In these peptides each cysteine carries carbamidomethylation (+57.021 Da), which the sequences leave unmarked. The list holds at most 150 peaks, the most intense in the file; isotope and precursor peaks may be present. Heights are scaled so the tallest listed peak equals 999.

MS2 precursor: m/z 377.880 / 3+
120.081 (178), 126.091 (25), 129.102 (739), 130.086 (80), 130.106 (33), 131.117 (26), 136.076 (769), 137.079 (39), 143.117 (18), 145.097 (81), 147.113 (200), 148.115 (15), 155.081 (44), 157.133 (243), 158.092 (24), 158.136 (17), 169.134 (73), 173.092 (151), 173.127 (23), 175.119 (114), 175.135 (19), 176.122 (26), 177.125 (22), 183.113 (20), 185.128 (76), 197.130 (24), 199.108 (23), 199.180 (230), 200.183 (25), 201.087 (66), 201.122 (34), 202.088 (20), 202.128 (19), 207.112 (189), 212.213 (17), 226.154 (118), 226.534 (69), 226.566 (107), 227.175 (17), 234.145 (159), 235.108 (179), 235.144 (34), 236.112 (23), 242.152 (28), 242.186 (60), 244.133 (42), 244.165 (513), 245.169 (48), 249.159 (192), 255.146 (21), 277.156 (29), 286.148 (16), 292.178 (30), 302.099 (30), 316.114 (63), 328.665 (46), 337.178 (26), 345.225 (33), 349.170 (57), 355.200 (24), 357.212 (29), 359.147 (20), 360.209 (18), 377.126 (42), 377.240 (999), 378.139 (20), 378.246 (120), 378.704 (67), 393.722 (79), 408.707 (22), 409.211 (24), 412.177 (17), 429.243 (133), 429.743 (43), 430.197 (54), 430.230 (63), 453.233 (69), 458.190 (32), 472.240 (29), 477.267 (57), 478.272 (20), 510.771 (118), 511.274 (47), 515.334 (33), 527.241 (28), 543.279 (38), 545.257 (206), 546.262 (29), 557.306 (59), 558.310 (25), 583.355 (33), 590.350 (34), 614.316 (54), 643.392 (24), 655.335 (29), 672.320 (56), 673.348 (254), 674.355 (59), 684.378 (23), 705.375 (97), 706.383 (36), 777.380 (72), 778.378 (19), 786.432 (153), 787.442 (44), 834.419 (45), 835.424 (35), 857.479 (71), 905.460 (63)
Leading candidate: LIAEDIKDSK
Confidence: 0.90
Modified residues: none
Monoisotopic mass: 1130.6183 Da
Bond coverage: 8 of 9
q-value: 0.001
Species: Fervidobacterium changbaicum
Precursor neutral mass: 1130.618 Da
Stretches of unproven order: none
Identified fragments:
147.11	y1
234.15	y2
349.17	y3
477.27	y4
590.35	y5
705.38	y6
834.42	y7
905.46	y8
453.23	y8^2
227.18	b2
129.10	y1-H2O
130.09	y1-NH3
408.71	y7-H2O^2
199.18	a2
130.11	y1-H2O 13C
148.12	y1 13C
200.18	a2 13C
478.27	y4 13C
706.38	y6 13C
835.42	y7 13C

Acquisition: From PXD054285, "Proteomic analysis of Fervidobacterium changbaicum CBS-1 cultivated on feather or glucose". The sample derives from Fervidobacterium changbaicum. Sample conditions: strain: CBS-1; genome: CP026721. For digestion, trypsin was used. Data acquired on Orbitrap Exploris 480.